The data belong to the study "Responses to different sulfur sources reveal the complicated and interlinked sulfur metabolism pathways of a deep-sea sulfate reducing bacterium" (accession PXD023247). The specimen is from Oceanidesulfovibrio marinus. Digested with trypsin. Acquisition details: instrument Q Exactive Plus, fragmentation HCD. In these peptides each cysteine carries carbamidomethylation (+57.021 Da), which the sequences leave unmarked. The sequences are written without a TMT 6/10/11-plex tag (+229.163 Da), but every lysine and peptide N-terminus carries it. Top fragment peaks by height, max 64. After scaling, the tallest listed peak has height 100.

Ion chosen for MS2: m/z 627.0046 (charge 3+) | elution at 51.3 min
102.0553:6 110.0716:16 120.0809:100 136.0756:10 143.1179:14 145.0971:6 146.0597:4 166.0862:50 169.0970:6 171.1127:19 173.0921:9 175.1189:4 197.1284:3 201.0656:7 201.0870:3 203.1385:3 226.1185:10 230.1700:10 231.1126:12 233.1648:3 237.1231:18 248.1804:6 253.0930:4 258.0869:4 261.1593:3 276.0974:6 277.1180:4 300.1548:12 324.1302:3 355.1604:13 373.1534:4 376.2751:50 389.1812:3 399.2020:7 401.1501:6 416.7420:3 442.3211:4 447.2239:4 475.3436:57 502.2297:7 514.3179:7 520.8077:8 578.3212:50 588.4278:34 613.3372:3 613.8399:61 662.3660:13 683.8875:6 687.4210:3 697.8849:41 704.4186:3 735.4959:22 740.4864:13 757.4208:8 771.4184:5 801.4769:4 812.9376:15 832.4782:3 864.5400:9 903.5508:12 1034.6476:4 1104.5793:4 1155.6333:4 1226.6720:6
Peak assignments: y1 +F at 166.09, y2 +A at 237.12, b3 +GQV at 514.32, b5 +LL at 740.49, b6 +Y at 903.55, b7^2 +H at 520.81, b8 +D at 1155.63, b8^2 at 578.32, b9 +A at 1226.67, b9^2 at 613.84, b10^2 +P at 662.37, b11^2 +A at 697.88, b12^2 +F at 771.42, b13-H2O^2 at 812.94, internal-TA-CO at 145.10, internal-AP at 169.10, internal-TA at 173.09, internal-HD at 253.09, internal-HDA at 324.13, internal-DAPA at 355.16, immonium H at 110.07, immonium F at 120.08, immonium Y at 136.08, intact tag at 230.17
Best match: GQVLLYHDAPAFTAF (high)
Modified residues: only the fixed ones
Chemical formula: C87[13C]4H132N19[15N]O23
Precursor error: +2.2 ppm
Share of listed intensity explained: 56%
Cleavages seen: 11 of 14
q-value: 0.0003
Measured neutral mass: 1877.992 Da